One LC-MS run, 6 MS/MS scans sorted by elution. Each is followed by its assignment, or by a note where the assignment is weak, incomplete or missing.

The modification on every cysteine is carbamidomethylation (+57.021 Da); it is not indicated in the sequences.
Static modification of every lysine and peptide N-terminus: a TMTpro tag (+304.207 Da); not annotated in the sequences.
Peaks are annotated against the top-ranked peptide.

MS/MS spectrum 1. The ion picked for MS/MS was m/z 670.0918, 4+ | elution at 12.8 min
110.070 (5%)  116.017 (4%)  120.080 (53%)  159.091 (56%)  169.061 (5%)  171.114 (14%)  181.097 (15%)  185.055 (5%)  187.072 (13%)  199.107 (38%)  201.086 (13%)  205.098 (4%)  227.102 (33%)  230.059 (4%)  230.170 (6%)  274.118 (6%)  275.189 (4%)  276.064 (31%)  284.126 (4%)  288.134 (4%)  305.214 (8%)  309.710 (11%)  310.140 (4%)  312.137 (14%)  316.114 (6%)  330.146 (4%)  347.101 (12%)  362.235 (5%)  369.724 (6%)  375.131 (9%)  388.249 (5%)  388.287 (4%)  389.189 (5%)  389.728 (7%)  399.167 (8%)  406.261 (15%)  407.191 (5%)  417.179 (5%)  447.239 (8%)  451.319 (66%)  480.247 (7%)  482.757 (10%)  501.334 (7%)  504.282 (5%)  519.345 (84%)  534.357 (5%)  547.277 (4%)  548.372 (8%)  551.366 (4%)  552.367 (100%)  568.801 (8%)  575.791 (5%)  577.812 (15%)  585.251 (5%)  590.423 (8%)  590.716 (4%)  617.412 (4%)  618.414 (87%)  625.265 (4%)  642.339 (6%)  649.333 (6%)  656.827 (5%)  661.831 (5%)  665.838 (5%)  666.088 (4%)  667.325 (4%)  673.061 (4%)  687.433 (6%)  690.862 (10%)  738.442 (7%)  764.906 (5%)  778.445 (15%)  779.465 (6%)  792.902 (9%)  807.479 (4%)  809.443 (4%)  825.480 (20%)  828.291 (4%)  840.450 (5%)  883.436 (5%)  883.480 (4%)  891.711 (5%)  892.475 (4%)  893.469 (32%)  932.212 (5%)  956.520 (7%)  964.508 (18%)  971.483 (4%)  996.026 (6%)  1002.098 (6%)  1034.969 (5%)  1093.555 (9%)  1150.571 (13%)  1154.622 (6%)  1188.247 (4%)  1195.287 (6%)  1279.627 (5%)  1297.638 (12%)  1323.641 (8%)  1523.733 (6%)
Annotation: 120.080: Imm-F | 159.091: Imm-W | 171.114: int PT-CO | 181.097: int PT-H2O | 187.072: int DA | 199.107: int PT | 201.086: int AE | 205.098: int GF | 227.102: int PE | 274.118: int SW | 276.064: int CD | 288.134: int WT | 305.214: tag ion | 312.137: int PTM-H2O | 316.114: int DAE | 330.146: int PTM | 347.101: int CDA | 369.724: y3++ | 375.131: int VCD | 406.261: b1+ | 417.179: int PTMS | 451.319: y1+ | 501.334: b2-H2O+ | 519.345: b2+ | 534.357: y2-H2O+ | 552.367: y2+ | 577.812: y7++ | 590.423: a3+ | 618.414: b3+ | 642.339: y8++ | 665.838: precursor-NH3++++ | 666.088: precursor-NH3++++ isotope | 690.862: y9++ | 738.442: y3+ | 778.445: b4+ | 792.902: y11++ | 825.480: y4+ | 893.469: b5+ | 956.520: y5+ | 964.508: b6+ | 1093.555: b7+ | 1150.571: b8+ | 1154.622: y7+ | 1279.627: b9-H2O+ | 1297.638: b9+ | 1523.733: b11+
Candidate sequences: {"TLVCDAEGFPEPTMSWTK": 0.99}

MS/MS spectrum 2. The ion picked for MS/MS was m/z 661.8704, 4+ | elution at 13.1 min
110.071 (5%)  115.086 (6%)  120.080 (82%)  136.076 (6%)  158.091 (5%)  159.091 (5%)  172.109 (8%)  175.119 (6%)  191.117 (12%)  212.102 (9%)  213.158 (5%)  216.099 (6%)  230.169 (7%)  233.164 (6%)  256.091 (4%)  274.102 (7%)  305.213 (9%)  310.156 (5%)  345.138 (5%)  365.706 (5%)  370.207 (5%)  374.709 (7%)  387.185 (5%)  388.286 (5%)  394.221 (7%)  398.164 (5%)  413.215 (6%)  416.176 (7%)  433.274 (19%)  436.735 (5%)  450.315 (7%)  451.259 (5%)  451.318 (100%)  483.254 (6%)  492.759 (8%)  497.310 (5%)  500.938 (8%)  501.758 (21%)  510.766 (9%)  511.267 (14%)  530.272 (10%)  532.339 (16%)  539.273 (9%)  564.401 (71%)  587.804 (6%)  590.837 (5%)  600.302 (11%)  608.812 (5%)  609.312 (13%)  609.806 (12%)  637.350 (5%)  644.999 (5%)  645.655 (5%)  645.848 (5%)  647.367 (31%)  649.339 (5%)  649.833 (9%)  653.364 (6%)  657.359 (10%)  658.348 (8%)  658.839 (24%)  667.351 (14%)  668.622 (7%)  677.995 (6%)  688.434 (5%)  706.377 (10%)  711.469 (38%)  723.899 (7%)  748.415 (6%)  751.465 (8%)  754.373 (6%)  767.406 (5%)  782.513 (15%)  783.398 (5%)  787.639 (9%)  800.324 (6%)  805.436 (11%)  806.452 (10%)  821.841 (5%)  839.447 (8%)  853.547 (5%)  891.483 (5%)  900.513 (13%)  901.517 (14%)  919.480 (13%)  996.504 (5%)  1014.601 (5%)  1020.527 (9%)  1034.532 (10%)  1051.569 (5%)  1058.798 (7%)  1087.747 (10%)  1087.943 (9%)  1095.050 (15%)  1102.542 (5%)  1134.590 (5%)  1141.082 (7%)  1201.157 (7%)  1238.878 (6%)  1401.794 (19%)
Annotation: 120.080: Imm-F | 213.158: int VL | 256.091: int DTG-H2O | 274.102: int DTG | 305.213: tag ion | 345.138: int ASDA | 387.185: int LASD | 433.274: b1+ | 451.318: y1+ | 532.339: b2+ | 564.401: y2+ | 590.837: y9-NH3++ | 608.812: b9-H2O++ | 609.312: b9-NH3++ | 647.367: b3+ | 657.359: precursor-NH3++++ | 658.348: b10-H2O++ | 658.839: b10-NH3++ | 667.351: b10++ | 711.469: y3+ | 723.899: b11++ | 748.415: b4+ | 782.513: y4+ | 805.436: b5+ | 853.547: y5+
Candidate sequences: {"QVDTGN[Deamidated]TGRVLASDAAAFLK as its M+1 isotope": 0.75, "QVDTGNTGRVLASDAAAFLK as its M+2 isotope": 0.15}

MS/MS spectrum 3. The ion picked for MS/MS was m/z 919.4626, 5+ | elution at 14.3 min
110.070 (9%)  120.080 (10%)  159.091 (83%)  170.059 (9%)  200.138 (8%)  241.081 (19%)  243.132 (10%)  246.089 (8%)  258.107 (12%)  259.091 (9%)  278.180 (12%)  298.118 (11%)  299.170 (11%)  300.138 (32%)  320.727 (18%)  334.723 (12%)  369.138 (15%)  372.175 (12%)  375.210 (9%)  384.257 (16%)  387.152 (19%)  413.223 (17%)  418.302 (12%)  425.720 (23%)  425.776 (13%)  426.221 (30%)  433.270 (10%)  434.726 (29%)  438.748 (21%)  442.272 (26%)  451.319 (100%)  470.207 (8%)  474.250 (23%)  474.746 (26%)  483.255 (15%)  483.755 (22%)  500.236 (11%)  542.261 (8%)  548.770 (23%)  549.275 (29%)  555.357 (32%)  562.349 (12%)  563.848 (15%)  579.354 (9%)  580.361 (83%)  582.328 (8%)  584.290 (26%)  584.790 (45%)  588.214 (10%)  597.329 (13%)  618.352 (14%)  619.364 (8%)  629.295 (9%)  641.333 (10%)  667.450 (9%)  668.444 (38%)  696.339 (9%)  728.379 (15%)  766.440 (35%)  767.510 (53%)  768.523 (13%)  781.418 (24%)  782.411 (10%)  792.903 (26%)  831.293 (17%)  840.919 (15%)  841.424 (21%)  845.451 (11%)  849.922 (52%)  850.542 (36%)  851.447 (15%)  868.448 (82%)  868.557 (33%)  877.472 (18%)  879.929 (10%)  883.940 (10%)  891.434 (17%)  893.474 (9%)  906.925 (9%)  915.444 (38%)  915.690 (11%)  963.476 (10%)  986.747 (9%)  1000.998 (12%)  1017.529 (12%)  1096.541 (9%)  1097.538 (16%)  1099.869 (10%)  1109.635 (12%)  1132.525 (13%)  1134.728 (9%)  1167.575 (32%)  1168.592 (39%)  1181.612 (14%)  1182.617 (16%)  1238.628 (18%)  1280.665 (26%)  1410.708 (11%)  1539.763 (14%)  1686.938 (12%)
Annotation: 110.070: Imm-H | 159.091: Imm-W | 241.081: int EQ[Deamidated]-H2O | 246.089: int NM | 258.107: int EQ | 259.091: int EQ[Deamidated] | 278.180: b2++ | 334.723: b3++ | 375.210: y3-NH3++ | 384.257: b4++ | 425.776: b5-H2O++ | 438.748: y4-H2O++ | 442.272: b1+ | 451.319: y1+ | 555.357: b2+ | 562.349: y2-H2O+ | 580.361: y2+ | 668.444: b3+ | 728.379: b11++ | 766.440: y3+ | 767.510: b4+ | 792.903: b12++ | 840.919: b13-H2O++ | 841.424: b13-H2O++ isotope | 849.922: b13++ | 850.542: b5-H2O+ | 868.557: b5+ | 877.472: y4-NH3+ | 891.434: y11++ | 906.925: b14-NH3++ | 915.444: b14++ | 963.476: b15-NH3++ | 1181.612: y17++
Candidate sequences: {"HLIVTPSGCGEQ[Deamidated]NMIGMTPTVIAVHYLDETEQWEK": 0.65, "HLIVTPSGCGEQN[Deamidated]MIGMTPTVIAVHYLDETEQWEK": 0.20}

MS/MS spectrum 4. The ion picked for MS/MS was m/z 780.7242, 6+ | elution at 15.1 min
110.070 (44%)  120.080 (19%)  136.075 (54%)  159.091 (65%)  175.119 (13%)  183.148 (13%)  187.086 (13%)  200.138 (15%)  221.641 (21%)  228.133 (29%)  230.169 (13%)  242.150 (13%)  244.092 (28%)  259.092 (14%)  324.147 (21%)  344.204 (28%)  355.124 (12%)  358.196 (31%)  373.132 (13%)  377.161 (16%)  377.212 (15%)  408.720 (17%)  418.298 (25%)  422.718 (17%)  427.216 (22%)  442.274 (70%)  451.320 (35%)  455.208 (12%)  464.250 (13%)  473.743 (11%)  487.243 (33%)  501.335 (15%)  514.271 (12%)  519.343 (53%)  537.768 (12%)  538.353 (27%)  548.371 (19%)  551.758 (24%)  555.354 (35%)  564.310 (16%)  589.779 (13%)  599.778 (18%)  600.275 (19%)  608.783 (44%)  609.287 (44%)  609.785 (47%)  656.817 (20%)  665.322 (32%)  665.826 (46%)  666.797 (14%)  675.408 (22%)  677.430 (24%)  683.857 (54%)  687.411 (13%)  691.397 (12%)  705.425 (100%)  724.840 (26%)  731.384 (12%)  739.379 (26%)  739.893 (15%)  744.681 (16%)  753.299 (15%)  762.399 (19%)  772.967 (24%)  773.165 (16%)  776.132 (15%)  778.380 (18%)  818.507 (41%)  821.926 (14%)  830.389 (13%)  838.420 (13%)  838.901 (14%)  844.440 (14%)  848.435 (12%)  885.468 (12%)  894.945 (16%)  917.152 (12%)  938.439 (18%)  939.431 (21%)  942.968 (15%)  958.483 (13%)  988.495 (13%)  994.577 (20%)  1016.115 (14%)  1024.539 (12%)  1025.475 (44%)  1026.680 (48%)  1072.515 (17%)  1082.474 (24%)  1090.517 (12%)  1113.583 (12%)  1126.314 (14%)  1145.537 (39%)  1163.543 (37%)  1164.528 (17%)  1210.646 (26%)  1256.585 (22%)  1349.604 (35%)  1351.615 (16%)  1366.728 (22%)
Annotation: 110.070: Imm-H | 120.080: Imm-F | 136.075: Imm-Y | 159.091: Imm-W | 244.092: int GDA | 355.124: int EDQ-H2O | 373.132: int EDQ | 418.298: b1+ | 427.216: int PITD | 451.320: y1+ | 464.250: y5++ | 501.335: b2-H2O+ | 519.343: b2+ | 538.353: y2+ | 675.408: y3+ | 677.430: a3+ | 683.857: y9++ | 687.411: b3-H2O+ | 705.425: b3+ | 739.379: y10-NH3++ | 818.507: b4+ | 885.468: y12++ | 942.968: y13++ | 1113.583: y6+ | 1145.537: y16++ | 1366.728: y9+
Candidate sequences: {"LTWIPGDANNSPITDYVVQFEEDQFQPGVWHDHSK as its M+1 isotope": 0.85}

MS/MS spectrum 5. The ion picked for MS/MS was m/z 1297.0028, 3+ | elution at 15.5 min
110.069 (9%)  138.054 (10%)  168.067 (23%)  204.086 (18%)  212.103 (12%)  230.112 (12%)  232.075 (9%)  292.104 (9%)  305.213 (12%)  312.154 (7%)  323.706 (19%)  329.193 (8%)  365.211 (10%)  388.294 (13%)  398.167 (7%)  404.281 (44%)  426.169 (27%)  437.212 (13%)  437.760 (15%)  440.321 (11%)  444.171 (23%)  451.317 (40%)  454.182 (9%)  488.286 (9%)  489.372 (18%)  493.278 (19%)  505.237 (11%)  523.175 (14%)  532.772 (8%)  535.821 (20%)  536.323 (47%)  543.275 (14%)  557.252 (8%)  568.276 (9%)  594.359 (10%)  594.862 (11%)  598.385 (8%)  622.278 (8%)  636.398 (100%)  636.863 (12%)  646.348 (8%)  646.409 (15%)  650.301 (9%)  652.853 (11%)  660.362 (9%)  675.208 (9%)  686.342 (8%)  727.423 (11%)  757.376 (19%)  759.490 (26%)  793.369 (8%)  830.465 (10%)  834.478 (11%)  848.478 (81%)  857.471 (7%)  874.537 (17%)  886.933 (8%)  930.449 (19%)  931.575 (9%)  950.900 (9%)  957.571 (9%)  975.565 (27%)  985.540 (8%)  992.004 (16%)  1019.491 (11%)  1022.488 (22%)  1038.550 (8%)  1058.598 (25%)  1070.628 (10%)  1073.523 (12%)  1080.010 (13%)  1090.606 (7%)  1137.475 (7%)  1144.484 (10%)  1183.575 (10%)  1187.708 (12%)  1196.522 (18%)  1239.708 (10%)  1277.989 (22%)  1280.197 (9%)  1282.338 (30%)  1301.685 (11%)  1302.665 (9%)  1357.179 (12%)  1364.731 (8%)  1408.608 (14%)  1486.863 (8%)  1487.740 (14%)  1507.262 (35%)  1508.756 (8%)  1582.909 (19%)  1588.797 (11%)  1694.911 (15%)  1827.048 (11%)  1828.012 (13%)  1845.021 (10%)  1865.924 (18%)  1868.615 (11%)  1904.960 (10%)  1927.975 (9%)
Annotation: 110.069: Imm-H | 305.213: tag ion | 398.167: int PN[Deamidated]GQ | 404.281: b1+ | 444.171: int PSSGD | 451.317: y1+ | 454.182: int VGCH | 489.372: a2+ | 493.278: y6++ | 557.252: int PSSGDI | 636.398: y3+ | 646.409: b3+ | 759.490: b4+ | 848.478: y5+ | 874.537: b5+ | 886.933: y13++ | 930.449: y14++ | 957.571: b6-H2O+ | 975.565: b6+ | 985.540: y6+ | 1022.488: y16++ | 1070.628: b7-H2O+ | 1080.010: y17++ | 1187.708: b8+ | 1301.685: y9+ | 1487.740: y10+ | 1828.012: b14-NH3+ | 1845.021: b14+
Candidate sequences: {"VLELDTLVDNLSIDPSSGDIWVGCHPN[Deamidated]GQK as its M+1 isotope": 0.90}

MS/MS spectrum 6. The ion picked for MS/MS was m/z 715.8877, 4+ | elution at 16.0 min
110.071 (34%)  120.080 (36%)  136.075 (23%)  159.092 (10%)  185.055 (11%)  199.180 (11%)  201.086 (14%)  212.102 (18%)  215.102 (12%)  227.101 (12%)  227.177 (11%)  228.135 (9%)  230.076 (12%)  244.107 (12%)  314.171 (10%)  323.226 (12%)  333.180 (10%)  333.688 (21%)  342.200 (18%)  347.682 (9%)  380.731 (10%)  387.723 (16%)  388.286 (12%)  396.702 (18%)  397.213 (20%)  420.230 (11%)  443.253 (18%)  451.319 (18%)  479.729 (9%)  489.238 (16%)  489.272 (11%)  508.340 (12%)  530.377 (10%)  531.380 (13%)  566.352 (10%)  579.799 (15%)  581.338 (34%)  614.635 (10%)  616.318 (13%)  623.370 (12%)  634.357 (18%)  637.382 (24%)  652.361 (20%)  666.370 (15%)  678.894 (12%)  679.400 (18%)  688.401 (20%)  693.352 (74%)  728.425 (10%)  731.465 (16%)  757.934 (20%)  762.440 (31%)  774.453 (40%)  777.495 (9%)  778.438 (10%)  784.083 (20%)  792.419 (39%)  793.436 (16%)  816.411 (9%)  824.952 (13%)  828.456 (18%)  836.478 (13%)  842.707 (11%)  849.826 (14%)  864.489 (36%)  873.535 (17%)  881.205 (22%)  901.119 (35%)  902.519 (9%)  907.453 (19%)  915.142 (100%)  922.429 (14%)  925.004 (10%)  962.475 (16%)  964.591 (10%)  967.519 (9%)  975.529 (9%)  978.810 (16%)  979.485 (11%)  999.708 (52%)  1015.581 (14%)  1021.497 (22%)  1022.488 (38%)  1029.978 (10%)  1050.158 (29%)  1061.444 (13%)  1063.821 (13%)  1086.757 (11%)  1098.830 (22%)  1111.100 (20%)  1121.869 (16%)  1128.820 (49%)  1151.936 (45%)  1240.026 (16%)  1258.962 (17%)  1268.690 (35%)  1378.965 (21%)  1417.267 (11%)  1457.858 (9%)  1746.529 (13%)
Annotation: 110.071: Imm-H | 136.075: Imm-Y | 314.171: int LAE | 342.200: int DLL | 387.723: y4++ | 451.319: y1+ | 566.352: y2+ | 637.382: y3+ | 678.894: y9++ | 679.400: y9++ isotope | 693.352: b4+ | 728.425: y10++ | 774.453: y4+ | 792.419: b5+ | 828.456: y12++ | 907.453: b6+ | 1015.581: y6+ | 1021.497: b7+
Candidate sequences: {"AD[Dehydrated]GYVDNLAEAVDLLLQHADK": 0.85}

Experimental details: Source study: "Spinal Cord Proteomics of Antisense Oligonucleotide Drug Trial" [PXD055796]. Taxon: Homo sapiens. Sample conditions: run type: fraction series; material: spinal cord tissue; extract: high-pH reversed-phase peptide fraction; fraction: 86. Protease used: trypsin. Setup: Orbitrap Astral, HCD.